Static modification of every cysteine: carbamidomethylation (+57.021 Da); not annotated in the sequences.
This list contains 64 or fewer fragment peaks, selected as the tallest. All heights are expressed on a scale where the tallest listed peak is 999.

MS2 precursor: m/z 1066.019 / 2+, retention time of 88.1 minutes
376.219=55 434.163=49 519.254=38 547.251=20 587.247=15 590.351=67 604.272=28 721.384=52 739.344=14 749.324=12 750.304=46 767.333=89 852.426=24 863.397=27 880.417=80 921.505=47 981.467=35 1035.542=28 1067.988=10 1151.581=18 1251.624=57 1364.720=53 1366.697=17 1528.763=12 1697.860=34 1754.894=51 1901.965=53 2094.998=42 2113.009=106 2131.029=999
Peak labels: 376.22 = y4, 590.35 = y6 +TI, 721.38 = y7 +M, 921.51 = y9 +SL, 1035.54 = y10 +N, 1251.62 = y12 +TD, 1364.72 = y13 +I, 1697.86 = y16 +LGY, 1754.89 = y17 +G, 1901.97 = y18 +F, 434.16 = b4, 547.25 = b5 +L, 604.27 = b6 +G, 767.33 = b7 +Y, 880.42 = b8 +I, 981.47 = b9 +T, 587.25 = b6-17, 749.32 = b7-18, 750.30 = b7-17, 863.40 = b8-17, 519.25 = a5, 739.34 = a7, 852.43 = a8, 2131.03 = parent
Potential peptides:
1. NDFGLGYITDNSLMTIGATK	confident, 99%
Molecular formula: C93H147N23O32S; Backbone bonds with an ion: 13 of 19; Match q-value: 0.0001; Residues whose order the peaks leave open: N1-D2, S12-L13, T15-I16, G17-K20

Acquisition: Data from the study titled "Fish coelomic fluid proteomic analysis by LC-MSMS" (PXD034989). Protease: trypsin. Instrument: timsTOF Pro.